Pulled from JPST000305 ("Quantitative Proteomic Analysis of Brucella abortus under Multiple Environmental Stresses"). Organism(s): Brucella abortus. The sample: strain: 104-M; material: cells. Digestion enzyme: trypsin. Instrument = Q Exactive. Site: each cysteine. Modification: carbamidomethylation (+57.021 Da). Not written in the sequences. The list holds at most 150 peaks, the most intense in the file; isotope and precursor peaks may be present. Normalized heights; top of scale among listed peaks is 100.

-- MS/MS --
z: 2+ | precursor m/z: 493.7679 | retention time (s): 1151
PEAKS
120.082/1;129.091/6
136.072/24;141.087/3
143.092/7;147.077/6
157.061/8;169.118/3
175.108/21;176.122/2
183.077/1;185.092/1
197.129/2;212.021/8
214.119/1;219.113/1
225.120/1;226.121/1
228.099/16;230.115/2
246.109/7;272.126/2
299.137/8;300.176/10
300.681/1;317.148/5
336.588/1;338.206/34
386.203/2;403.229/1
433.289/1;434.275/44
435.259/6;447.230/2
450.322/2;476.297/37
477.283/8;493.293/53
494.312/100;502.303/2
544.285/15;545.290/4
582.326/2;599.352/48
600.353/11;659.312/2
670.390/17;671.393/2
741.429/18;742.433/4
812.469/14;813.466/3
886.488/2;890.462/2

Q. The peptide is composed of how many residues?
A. Its length is 10 residues.

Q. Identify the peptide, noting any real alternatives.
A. {"SSAAAPVVER": "99%"}

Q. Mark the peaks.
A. a2 = 147.08; b2-H2O = 157.06; int(PV) = 197.13; int(AAA) = 214.12; b3-H2O = 228.10; int(SAA) = 230.12; b3 = 246.11; b4-H2O = 299.14; y5 2+ = 300.18; b4 = 317.15; y3-NH3 = 386.20; y3 = 403.23; y4 = 502.30; y5-NH3 = 582.33; y5 = 599.35; y5 13C = 600.35; y6 = 670.39; y6 13C = 671.39; y7 = 741.43; y7 13C = 742.43; y8 = 812.47; y8 13C = 813.47

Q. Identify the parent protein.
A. DUF1508 domain-containing protein (BruAb1_0978, Q57DF3), residues 47 to 56.

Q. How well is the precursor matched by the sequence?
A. With a calculated m/z of 493.7669, the error comes to +2.0 ppm.

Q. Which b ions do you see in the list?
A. b3 and b4.